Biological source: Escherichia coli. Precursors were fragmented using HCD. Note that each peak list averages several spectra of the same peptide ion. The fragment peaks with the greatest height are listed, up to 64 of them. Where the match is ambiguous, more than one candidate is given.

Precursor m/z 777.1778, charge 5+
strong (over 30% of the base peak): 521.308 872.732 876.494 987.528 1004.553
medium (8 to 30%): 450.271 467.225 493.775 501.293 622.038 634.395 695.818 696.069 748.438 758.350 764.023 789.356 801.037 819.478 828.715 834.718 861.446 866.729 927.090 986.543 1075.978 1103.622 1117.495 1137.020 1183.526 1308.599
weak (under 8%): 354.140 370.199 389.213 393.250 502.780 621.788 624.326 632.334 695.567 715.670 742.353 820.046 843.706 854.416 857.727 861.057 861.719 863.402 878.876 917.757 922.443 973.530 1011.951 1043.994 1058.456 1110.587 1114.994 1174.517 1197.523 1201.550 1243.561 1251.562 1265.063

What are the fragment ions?
y9 876.494
y10 1004.553
y10-NH3 987.528
b23^3 872.732
y5 521.308
b20^3 758.350
b21^3 801.037
y11 1103.622
y4 450.271
y7 748.438
y8 819.478
b22^3 834.718
b24^3 927.090
y6 634.395
b4 501.293
b20^2 1137.020
b23^2 1308.599
b3-H2O 370.199
b18^2 1043.994
b9 1110.587
int. IAGF 389.213
y10^2 502.780
b15^2 922.443
b5 632.334
b10^2 624.326
b8 973.530
y3 393.250

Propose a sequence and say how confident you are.
#1 LHHIMLDIHHAC[+57.0215]VEHGGEGEQTNYVQGANIAGFVK - high

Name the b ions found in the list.
b4, b5, b8, b9, b10, b15, b18, b20, b21, b22, b23 and b24.